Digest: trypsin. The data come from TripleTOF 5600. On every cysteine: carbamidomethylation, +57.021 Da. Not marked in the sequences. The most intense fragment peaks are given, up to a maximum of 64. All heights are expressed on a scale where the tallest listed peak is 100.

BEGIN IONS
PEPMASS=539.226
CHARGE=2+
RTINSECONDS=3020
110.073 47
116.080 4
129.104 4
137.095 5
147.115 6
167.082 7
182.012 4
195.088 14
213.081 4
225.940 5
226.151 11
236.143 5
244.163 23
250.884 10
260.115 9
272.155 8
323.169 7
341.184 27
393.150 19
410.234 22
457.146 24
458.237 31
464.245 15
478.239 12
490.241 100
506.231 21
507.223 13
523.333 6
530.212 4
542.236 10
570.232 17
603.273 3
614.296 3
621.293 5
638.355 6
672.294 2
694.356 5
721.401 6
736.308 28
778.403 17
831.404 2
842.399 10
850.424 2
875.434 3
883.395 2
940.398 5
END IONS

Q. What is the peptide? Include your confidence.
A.
  HGM[Oxidation]DLPS[Phospho]PK (99%)

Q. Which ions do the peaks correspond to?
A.
- imm. H, 110.07
- y1, 147.12
- b2, 195.09
- y2, 244.16
- y3-H2O, 393.15
- y4-H3PO4, 410.23
- b4, 457.15
- prec-H3PO4++, 490.24
- b5-CH4SO, 506.23
- prec-CH4SO++, 507.22
- y5-H3PO4, 523.33
- prec-H2O++, 530.21
- a5, 542.24
- b5, 570.23
- y5, 621.29
- y6-H3PO4, 638.36
- b7-H3PO4, 736.31
- y8-H3PO4, 842.40
- y8, 940.40

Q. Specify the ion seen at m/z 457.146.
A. Peak m/z 457.146 -> b4: the first 4 residues (HGMD), charge 1+.

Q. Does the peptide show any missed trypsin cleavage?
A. No missed sites.

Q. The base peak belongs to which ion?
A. At m/z 490.241: prec-H3PO4++, corresponding to the whole peptide after loss of phosphoric acid.

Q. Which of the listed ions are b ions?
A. b2, b4 and b5.